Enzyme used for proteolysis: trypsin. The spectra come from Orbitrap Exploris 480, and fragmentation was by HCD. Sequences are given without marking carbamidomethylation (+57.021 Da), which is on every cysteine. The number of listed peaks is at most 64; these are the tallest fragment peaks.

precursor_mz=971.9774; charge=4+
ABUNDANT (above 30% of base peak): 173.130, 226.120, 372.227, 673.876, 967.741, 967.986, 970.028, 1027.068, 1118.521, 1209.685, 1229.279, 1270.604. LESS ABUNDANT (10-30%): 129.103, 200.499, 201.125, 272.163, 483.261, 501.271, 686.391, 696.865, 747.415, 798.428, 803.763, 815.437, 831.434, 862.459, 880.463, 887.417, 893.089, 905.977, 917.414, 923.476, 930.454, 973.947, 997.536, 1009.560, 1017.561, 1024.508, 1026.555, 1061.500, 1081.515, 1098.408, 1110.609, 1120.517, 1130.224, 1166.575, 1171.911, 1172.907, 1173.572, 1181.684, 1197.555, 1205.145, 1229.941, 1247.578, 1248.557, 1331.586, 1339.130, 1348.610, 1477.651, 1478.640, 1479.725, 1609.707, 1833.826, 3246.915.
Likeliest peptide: SIAIMRPNNLVHFTESKLPQMETEGMDEGKEPQK
Probability: 0.99
Runners-up: n/a
Elemental formula: C166H270N46O55S3
Error: -2.6 ppm
Share of listed intensity explained: 66%
Backbone bonds with an ion: 21 of 33
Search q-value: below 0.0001
Order taken from the database: S1-I2, I4-N9, T14-E15, P19-M21, G29-K30, P32-K34
Peak assignments: 372.23 is y3; 501.27 is y4; 686.39 is y6; 815.44 is y7; 930.45 is y8; 1061.50 is y9; 1118.52 is y10; 1247.58 is y11; 1348.61 is y12; 1477.65 is y13; 1833.83 is y16; 917.41 is y16++; 973.95 is y17++; 1081.52 is y19++; 201.13 is b2; 272.16 is b3; 997.54 is b9; 1110.61 is b10; 1209.69 is b11; 673.88 is b12++; 747.42 is b13++; 862.46 is b15++; 905.98 is b16++; 970.03 is b17++; 1026.56 is b18++; 1171.91 is b31+++; 129.10 is y1-H2O; 483.26 is y4-H2O; 1331.59 is y12-NH3; 1017.56 is b18-H2O++; 173.13 is a2; 967.74 is precursor-NH3++++; 226.12 is internal-PQ; 967.99 is precursor-NH3++++ isotope